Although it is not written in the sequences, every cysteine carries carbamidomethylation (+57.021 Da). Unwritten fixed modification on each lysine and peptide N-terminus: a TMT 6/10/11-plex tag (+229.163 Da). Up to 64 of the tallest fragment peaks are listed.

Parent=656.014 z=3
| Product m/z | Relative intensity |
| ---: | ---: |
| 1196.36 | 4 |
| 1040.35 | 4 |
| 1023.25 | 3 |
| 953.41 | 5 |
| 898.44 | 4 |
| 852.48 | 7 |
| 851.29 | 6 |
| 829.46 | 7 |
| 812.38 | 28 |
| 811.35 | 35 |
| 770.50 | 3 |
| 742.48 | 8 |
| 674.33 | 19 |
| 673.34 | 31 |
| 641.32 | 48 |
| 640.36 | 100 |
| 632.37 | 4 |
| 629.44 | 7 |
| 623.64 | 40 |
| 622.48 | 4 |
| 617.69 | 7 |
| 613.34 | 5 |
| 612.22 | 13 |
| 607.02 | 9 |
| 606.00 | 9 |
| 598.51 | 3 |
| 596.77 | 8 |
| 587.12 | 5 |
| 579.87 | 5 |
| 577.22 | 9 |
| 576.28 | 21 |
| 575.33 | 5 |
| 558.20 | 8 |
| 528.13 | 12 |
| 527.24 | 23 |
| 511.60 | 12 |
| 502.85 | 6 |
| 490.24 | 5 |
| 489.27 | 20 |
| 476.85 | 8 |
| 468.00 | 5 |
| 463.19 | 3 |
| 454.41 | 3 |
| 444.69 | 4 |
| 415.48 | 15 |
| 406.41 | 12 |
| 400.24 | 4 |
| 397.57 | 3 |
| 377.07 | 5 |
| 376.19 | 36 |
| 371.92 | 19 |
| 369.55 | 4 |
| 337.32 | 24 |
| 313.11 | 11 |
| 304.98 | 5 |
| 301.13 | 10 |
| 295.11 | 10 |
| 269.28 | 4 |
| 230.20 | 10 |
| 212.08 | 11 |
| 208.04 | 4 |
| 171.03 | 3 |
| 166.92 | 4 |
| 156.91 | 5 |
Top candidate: APELPNTSSS(+79.97)PSLK, fair, 80%; alternatively APELPNTS(+79.97)SSPSLK, speculative, 10%; alternatively APELPNTSS(+79.97)SPSLK, speculative, 5%
These differ only in where the modification sits.
Protein: Transcription factor SOX-13 (SOX13, Q9UN79)
Location: 301-314
Protein's organism: Homo sapiens
Observed mass: 1965.020 Da
Peak labels (best match):
376.19 y1
489.27 y2
576.28 y3
673.34 y4
337.32 y4 2+
301.13 b1
527.24 b3
640.36 b4
851.29 b6
476.85 b7 2+
742.48 y5-H3PO4
371.92 y5-H3PO4 2+
829.46 y6-H3PO4
612.22 a4
623.64 prec-H3PO4 3+
377.07 y1 13C
490.24 y2 13C
577.22 y3 13C
641.32 b4 13C

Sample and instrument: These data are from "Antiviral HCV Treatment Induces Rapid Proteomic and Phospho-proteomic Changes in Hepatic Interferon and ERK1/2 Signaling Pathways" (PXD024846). Sample from Homo sapiens. Sample details: material: liver biopsy; clinical group: chronic hepatitis C virus infection; treatment: before and after direct-acting antiviral therapy mixed in TMT plex. Instrument for these spectra: Orbitrap Fusion. The fragment scans are low resolution (about ±0.5 m/z).